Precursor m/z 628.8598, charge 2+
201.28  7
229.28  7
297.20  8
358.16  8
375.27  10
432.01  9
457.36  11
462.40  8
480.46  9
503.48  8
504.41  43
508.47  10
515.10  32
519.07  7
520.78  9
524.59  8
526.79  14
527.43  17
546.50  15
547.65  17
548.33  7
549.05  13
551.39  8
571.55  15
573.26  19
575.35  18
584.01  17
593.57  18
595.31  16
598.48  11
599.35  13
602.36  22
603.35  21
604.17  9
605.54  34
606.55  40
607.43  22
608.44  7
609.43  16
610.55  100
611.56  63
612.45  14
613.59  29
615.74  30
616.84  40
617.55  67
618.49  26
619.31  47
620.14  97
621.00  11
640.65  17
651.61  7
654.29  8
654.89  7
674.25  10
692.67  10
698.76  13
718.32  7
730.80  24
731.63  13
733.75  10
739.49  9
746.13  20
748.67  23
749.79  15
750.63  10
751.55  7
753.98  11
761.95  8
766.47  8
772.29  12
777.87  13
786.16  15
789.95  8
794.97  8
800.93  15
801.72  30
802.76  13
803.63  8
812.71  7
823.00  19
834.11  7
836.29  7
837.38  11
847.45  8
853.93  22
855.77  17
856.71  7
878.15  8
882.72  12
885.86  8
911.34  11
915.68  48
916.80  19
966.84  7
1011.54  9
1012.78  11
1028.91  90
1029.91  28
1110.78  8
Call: DILNALIEEVK (confidence 0.99)
Elemental formula: C56H97N13O19 | Explained intensity: 34% | Bonds covered: 9 of 10 | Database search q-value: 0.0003 | Order taken from the database: E9-V10
Assignments: {"201.28": "a2", "375.27": "y3", "504.41": "y4", "515.10": "y9²⁺", "527.43": "b5", "571.55": "y10²⁺", "617.55": "y5", "618.49": "y5 13C", "620.14": "precursor-H2O²⁺", "640.65": "b6", "730.80": "y6", "731.63": "y6 13C", "801.72": "y7", "802.76": "y7 13C", "882.72": "b8", "915.68": "y8", "916.80": "y8 13C", "1028.91": "y9", "1029.91": "y9 13C", "1110.78": "b10"}

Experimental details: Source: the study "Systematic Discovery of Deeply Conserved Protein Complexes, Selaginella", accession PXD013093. The sample was obtained from Selaginella moellendorffii. Conditions of this sample: run type: fraction series; material: green tissue; extract: native protein extract, size exclusion chromatography; fraction: SEC fraction 04. Enzyme used for proteolysis: trypsin. For these measurements the instrument was Orbitrap Fusion Lumos. Fragment masses are of low resolution, good to about 0.5 m/z.